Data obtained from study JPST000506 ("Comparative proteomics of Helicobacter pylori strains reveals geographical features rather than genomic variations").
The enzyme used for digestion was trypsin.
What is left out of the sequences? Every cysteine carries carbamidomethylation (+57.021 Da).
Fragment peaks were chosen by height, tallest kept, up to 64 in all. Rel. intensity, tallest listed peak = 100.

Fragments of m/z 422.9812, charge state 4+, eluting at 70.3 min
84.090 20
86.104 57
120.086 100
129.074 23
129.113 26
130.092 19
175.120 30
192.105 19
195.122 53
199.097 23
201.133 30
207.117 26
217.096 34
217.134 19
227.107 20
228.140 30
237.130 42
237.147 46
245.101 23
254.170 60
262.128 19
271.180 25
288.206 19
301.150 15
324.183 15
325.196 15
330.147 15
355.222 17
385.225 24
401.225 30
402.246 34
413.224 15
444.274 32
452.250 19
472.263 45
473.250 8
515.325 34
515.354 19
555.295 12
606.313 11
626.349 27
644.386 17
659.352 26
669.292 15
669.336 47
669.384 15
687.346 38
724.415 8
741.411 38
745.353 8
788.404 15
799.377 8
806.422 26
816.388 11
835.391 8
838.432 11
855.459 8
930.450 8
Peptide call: RPFATNFNPEINLR (very high, 99%)
Chemical formula: C76H117N23O21; Share of listed intensity explained: 46%; Precursor neutral mass: 1687.896 Da
Peak labels: 175.120 [y1], 288.206 [y2], 402.246 [y3], 515.325 [y4], 644.386 [y5], 741.411 [y6], 855.459 [y7], 254.170 [b2], 401.225 [b3], 472.263 [b4], 687.346 [b6], 271.180 [y2-NH3], 385.225 [y3-NH3], 626.349 [y5-H2O], 724.415 [y6-NH3], 838.432 [y7-NH3], 237.130 [b2-NH3], 192.105 [b3-H2O++], 555.295 [b5-H2O], 669.336 [b6-H2O], 816.388 [b7-H2O], 930.450 [b8-H2O], 129.113 [a1], 444.274 [a4], 659.352 [a6]